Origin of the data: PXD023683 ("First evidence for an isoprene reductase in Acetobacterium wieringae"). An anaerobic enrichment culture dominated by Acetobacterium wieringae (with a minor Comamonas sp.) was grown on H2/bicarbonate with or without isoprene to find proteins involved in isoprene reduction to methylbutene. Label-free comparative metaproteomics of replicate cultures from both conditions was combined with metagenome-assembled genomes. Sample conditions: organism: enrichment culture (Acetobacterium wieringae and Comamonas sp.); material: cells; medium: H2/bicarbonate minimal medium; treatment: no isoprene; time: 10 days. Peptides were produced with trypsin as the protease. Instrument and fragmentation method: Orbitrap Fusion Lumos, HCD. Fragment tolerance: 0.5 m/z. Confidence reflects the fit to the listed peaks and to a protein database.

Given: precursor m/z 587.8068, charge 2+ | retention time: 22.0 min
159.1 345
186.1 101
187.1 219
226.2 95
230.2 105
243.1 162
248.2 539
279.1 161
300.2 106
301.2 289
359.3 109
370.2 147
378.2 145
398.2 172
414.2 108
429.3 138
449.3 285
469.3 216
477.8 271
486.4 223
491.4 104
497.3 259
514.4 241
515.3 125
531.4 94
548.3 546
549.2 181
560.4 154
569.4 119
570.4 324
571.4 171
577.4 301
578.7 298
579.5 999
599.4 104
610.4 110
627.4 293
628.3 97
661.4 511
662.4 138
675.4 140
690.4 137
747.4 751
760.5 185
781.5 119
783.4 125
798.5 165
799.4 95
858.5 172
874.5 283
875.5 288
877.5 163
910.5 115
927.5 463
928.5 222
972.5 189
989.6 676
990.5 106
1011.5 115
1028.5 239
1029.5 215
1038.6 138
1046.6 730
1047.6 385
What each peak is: {"186.1": "b2", "230.2": "y2-H2O", "248.2": "y2", "301.2": "b3", "359.3": "y3-H2O", "398.2": "b4-NH3", "491.4": "y4", "497.3": "b5-NH3", "514.4": "b5", "548.3": "y5", "549.2": "y5 isotope", "578.7": "parent-H2O 2+", "599.4": "a6", "610.4": "b6-NH3", "627.4": "b6", "628.3": "b6 isotope", "661.4": "y6", "662.4": "y6 isotope", "760.5": "y7", "781.5": "b8-NH3", "798.5": "b8", "799.4": "b8 isotope", "874.5": "y8", "910.5": "b9-NH3", "927.5": "b9", "928.5": "b9 isotope", "972.5": "y9-NH3", "989.6": "y9", "990.5": "y9 isotope", "1011.5": "b10-NH3", "1028.5": "b10", "1046.6": "y10", "1047.6": "y10 isotope"}
Candidate peptides:
  KGDNVIGNETK (secure)
PTMs: none
Calculated monoisotopic mass: 1173.5990 Da
Precursor mass error: +0.1 ppm
Bonds covered: 10 of 10
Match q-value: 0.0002